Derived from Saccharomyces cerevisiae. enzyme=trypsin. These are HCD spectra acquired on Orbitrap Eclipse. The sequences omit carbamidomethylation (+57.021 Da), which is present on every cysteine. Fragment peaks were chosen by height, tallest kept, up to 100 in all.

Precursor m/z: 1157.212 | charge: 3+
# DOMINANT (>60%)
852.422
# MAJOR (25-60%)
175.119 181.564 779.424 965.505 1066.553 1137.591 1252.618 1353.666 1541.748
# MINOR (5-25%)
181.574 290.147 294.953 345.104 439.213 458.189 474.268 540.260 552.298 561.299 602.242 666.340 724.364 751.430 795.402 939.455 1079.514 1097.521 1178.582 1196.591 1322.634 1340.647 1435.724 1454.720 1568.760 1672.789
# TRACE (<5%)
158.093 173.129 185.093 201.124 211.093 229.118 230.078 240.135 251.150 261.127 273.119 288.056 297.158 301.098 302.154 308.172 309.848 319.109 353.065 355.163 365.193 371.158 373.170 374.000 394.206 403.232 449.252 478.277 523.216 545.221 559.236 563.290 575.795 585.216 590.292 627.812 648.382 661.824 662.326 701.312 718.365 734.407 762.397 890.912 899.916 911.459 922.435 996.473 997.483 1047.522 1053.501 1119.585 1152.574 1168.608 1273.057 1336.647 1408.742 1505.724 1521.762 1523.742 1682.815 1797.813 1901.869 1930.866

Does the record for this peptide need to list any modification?
Reportable modification: yes; acetylation on K2.

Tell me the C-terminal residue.
The residue is arginine (R).

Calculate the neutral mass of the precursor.
With 1.00728 as the proton mass, (m/z − 1.00728) × 3 = 3468.614 Da.

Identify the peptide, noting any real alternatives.
MK(+42.01)HLNICGTVGSIDNDMSTTDATIGAYSALDR, very strong

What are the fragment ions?
y1+ = 175.119, y2+ = 290.147, y3+ = 403.232, y4+ = 474.268, y5+ = 561.299, y6+ = 724.364, y7+ = 795.402, y8+ = 852.422, y9+ = 965.505, y10+ = 1066.553, y11+ = 1137.591, y12+ = 1252.618, y13+ = 1353.666, y14+ = 1454.720, y15+ = 1541.748, y16+ = 1672.789, y18+ = 1901.869, b2+ = 302.154, b3+ = 439.213, b4+ = 552.298, b5+ = 666.340, b6+ = 779.424, b7+ = 939.455, b8+ = 996.473, b9+ = 1097.521, b10+ = 1196.591, b12+ = 1340.647, b14+ = 1568.760, b15+ = 1682.815, b16+ = 1797.813, y1-NH3+ = 158.093, y2-NH3+ = 273.119, y11-H2O+ = 1119.585, y13-NH3+ = 1336.647, y15-H2O+ = 1523.742, b6-NH3+ = 762.397, b7-NH3+ = 922.435, b9-H2O+ = 1079.514, b9-H2O++ = 540.260, b10-H2O+ = 1178.582, b10-NH3++ = 590.292, b12-H2O+ = 1322.634, b12-H2O++ = 661.824, b13-H2O+ = 1435.724, b13-H2O++ = 718.365, b16-NH3++ = 890.912, a6+ = 751.430, a7+ = 911.459, int TV-CO = 173.129, int TV = 201.124, int ID = 229.118, int DN = 230.078, int HL = 251.150, int CGT-H2O = 301.098, int K(+42.01)H = 308.172, int CGT = 319.109, int DND = 345.104, int HLN = 365.193, int GSID = 373.170, int IDND = 458.189, int HLNI = 478.277, b12-H2O++ M+1 = 662.326, b8+ M+1 = 997.483

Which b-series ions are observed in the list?
b2, b3, b4, b5, b6, b7, b8, b9, b10, b12, b14, b15 and b16.